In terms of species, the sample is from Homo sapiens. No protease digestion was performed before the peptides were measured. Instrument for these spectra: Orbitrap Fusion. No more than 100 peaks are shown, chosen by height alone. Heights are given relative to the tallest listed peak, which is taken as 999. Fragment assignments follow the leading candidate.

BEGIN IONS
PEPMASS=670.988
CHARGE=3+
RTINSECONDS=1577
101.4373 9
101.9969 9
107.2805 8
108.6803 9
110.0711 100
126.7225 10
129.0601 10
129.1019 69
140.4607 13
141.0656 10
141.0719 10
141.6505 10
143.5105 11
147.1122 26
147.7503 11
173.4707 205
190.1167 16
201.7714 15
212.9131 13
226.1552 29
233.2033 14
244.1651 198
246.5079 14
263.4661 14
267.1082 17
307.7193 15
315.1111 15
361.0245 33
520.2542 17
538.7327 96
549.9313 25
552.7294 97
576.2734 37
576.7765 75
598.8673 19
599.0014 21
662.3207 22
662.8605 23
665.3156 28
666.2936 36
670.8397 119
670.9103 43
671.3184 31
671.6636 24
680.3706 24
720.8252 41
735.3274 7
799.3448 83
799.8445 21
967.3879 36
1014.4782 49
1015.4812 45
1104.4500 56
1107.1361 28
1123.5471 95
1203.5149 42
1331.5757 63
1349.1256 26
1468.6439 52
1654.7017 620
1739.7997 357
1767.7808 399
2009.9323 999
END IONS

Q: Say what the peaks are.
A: 110.0711 imm(H), 129.1019 y1-H2O, 147.1122 y1, 226.1552 y2-H2O, 244.1651 y2, 267.1082 int(HE), 552.7294 b9++, 665.3156 prec-NH3+++, 666.2936 b11++, 680.3706 y6, 799.3448 b13++, 799.8445 b13++ iso1, 967.3879 b8, 1104.4500 b9, 1203.5149 b10, 1331.5757 b11, 1468.6439 b12, 1654.7017 b14, 1767.7808 b15

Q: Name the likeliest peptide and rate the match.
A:
1. GEEQRYTCHVQHEGLPK | 0.99

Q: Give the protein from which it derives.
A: HLA class I histocompatibility antigen, A alpha chain (HLA-A, P04439), residues 276 to 292; the same sequence is also encoded elsewhere (other genes: 1).